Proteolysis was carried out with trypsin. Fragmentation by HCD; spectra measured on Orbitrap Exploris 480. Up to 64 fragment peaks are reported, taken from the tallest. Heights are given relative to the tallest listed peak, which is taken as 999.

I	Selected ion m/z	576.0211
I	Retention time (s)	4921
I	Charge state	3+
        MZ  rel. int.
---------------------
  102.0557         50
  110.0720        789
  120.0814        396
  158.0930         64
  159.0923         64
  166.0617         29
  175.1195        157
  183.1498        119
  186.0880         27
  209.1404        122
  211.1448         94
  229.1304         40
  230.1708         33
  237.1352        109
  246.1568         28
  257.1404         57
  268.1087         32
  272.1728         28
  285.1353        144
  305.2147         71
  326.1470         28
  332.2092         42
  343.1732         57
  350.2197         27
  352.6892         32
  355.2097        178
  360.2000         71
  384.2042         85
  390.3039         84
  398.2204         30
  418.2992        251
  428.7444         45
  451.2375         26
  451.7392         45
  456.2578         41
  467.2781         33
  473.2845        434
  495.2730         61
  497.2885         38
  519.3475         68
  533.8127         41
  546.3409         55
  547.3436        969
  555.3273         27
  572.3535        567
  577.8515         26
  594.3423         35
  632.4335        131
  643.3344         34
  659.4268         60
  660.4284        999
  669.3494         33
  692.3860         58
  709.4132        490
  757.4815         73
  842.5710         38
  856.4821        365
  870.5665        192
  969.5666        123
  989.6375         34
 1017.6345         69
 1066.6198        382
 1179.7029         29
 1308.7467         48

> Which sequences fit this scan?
{"[+304.2071]-IEIPLFHVLNAR": "99%"}

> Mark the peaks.
102.0557 = E immonium, 110.0720 = H immonium, 120.0814 = F immonium, 158.0930 = y1-NH3, 175.1195 = y1, 183.1498 = int IP-CO, 186.0880 = int NA, 209.1404 = int HV-CO, 211.1448 = int IP, 229.1304 = y2-NH3, 237.1352 = int HV, 246.1568 = y2, 257.1404 = int FH-CO, 285.1353 = int FH, 305.2147 = tag ion, 343.1732 = y3-NH3, 350.2197 = int HVL, 355.2097 = y6++, 360.2000 = y3, 384.2042 = int FHV, 390.3039 = a1, 398.2204 = int LFH, 418.2992 = b1, 428.7444 = y7++, 456.2578 = y4-NH3, 473.2845 = y4, 495.2730 = int PLFH, 497.2885 = int LFHV, 519.3475 = a2, 533.8127 = y9++, 547.3436 = b2, 555.3273 = y5-NH3, 572.3535 = y5, 577.8515 = b7++, 594.3423 = int PLFHV, 632.4335 = a3, 660.4284 = b3, 692.3860 = y6-NH3, 709.4132 = y6, 757.4815 = b4, 842.5710 = a5, 856.4821 = y7, 870.5665 = b5, 969.5666 = y8, 989.6375 = a6, 1017.6345 = b6, 1066.6198 = y9, 1179.7029 = y10, 1308.7467 = y11

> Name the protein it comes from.
Ankyrin repeat domain-containing protein 13D (Ankrd13d, Q6PD24), residues 410 to 421; number of other genes with the same peptide: 1.

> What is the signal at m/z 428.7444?
The m/z 428.7444 peak is y7++, meaning the last 7 residues (FHVLNAR), charge 2+.

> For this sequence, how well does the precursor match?
Theory gives m/z 576.0160; the error is then +8.8 ppm.